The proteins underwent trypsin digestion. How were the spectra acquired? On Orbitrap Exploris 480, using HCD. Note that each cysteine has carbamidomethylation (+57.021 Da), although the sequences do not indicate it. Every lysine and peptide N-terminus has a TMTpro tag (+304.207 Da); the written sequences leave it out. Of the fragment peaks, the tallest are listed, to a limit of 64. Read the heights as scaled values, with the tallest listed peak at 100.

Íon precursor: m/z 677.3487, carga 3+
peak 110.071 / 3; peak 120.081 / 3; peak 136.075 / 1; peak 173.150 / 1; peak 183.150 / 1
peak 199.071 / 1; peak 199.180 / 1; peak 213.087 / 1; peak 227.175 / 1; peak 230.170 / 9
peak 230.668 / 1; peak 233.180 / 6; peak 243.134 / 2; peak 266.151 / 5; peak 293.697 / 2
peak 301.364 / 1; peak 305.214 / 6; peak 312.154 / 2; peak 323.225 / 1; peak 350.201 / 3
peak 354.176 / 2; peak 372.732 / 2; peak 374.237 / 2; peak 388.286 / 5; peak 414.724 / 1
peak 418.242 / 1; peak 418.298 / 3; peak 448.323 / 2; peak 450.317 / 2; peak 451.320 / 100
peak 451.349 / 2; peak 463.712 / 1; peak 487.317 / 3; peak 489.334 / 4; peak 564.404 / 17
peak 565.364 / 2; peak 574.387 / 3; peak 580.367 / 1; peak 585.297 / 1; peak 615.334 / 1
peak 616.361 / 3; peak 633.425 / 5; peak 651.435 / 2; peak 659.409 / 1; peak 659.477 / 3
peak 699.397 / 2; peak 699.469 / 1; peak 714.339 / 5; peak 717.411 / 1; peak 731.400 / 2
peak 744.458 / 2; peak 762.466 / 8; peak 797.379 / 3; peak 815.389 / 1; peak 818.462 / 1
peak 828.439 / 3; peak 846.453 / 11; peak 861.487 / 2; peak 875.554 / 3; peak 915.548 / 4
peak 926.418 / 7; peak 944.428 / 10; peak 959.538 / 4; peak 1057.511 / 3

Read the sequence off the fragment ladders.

The precursor at m/z 677.3487, charge 3+, has a neutral mass of 2029.024 Da.

The y series is read from the C-terminus and starts from water plus a proton (19.018):
y1 451.320: +432.302 = K(+304.21)
y2 564.404: +113.084 = L/I
y3 731.400: +166.996 = S(+79.97)
From the last y ion up to MH+: 1298.63 = unidentified residues

The b ions, taken from the N-terminus, build up from a proton (1.007):
b? 585.297: +584.290 = unidentified residues
b? 714.339: +129.042 = E
b? 815.389: +101.050 = T
b? 944.428: +129.039 = E
b? 1057.511: +113.083 = L/I

Given the precursor mass, the b ion at 1057.511 and the y ion at 731.400 break bonds that are 242.13 apart: maybe E + L/I; order not shown

From these steps alone: [584.290]ETEL[242.13]S(ph)LK. L stands for leucine or isoleucine, which have the same mass.

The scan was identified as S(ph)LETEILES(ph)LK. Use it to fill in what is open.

584.290 = (tmtpro)-S(ph)L (calculated 584.290)
242.13 = LE (calculated 242.127)
Total: 2029.028 Da calculated, 2029.024 Da from the precursor.

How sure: almost certain
Identified fragments:
y1	451.320
y2	564.404
y3	731.400
b2	585.297
b3	714.339
b4	815.389
b5	944.428
b6	1057.511
y3-H3PO4	633.425
y4-H3PO4	762.466
y5-H3PO4	875.554
b2-H3PO4	487.317
b3-H3PO4	616.361
b4-H3PO4	717.411
b4-H2O	797.379
b5-H3PO4	846.453
b5-H2O	926.418
b6-H3PO4	959.538
int IL-CO	199.180
int IL	227.175
int LE	243.134
cleaved tag	305.214